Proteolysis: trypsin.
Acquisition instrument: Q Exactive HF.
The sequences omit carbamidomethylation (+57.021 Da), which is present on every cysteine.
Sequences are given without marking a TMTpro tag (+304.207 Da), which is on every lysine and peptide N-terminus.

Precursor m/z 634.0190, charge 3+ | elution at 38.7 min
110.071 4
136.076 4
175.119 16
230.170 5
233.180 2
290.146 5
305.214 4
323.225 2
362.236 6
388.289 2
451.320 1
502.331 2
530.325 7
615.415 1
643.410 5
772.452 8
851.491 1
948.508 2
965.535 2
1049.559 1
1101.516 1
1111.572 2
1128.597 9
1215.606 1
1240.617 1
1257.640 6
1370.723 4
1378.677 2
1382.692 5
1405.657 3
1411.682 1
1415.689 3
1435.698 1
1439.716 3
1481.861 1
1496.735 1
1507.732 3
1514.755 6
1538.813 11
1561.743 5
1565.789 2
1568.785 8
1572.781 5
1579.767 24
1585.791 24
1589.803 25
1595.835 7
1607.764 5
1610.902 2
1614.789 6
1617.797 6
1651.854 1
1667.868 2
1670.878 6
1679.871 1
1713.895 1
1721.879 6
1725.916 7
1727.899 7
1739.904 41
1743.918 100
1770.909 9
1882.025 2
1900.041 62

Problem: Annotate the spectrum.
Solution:
ion	m/z
imm Y	136.076
y1	175.119
y2	290.146
tag ion	305.214
b1	362.236
a3	502.331
b3	530.325
a4	615.415
b4	643.410
b5	772.452
y4	851.491
y5-NH3	948.508
y5	965.535
b7	1049.559
y6-NH3	1111.572
y6	1128.597
y7-NH3	1240.617
y7	1257.640
y8	1370.723
b8	1481.861
y10	1538.813
b9	1610.902
b10	1725.916
precursor	1900.041

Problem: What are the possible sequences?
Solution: GPALEYNKEDR - 99%

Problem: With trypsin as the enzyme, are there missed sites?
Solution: 1 left uncut: after K8.